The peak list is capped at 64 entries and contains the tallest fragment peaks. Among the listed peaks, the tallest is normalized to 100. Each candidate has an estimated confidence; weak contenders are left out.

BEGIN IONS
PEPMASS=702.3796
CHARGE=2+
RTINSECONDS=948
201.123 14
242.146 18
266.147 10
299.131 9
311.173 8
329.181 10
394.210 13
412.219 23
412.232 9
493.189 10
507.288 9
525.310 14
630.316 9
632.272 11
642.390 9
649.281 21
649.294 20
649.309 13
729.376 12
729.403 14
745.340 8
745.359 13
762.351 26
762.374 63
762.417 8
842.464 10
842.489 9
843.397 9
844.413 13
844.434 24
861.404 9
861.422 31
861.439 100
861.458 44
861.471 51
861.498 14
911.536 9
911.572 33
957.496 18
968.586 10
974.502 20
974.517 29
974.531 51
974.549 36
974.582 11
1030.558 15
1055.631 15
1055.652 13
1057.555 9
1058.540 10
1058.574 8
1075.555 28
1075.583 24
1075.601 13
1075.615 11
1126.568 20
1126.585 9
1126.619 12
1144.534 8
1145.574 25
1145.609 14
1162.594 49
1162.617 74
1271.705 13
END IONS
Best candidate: GAISTIVLRGSTDN
Conf.: secure, 99%
Calculated monoisotopic mass: 1402.7416 Da
Error: +2.2 ppm
Bonds covered: 10 of 13
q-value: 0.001
Taxon: Homo sapiens
Order taken from the database: G1-I3, T12-D13
Fragment assignments:
y8: 861.439
y11: 1162.617
y7: 762.374
y9: 974.531
b9: 911.572
y11-NH3: 1145.574
y10: 1075.583
b5-H2O: 412.219
y6: 649.294
y9-NH3: 957.496
b3: 242.146
b11: 1055.631
IS internal: 201.123
b6-H2O: 525.310
b13: 1271.705
y8-NH3: 844.413
y6-NH3: 632.272
y10-NH3: 1058.540
y5: 493.189
b4: 329.181
b10: 968.586
y10-H2O: 1057.555
b7: 642.390
y10-H2O+i: 1058.574
b4-H2O: 311.173
y7-NH3: 745.340

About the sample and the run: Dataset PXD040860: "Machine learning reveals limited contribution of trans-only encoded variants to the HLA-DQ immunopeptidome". Taxon: Homo sapiens. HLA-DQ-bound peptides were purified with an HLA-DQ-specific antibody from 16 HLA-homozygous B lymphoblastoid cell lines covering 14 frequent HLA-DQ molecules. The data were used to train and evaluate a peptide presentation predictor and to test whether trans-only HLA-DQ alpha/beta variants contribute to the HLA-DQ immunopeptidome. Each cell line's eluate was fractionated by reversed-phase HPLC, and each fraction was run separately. The sample: run type: fraction series; strain: IHW09060; material: HLA-homozygous B lymphoblastoid cells; medium: RPMI with 15% fetal bovine serum and sodium pyruvate; extract: HLA-DQ-bound peptides (SPVL3 antibody affinity eluate); fraction: RP-HPLC fraction 20. Enzyme field: none; sample not digested. The instrument used was TripleTOF 5600.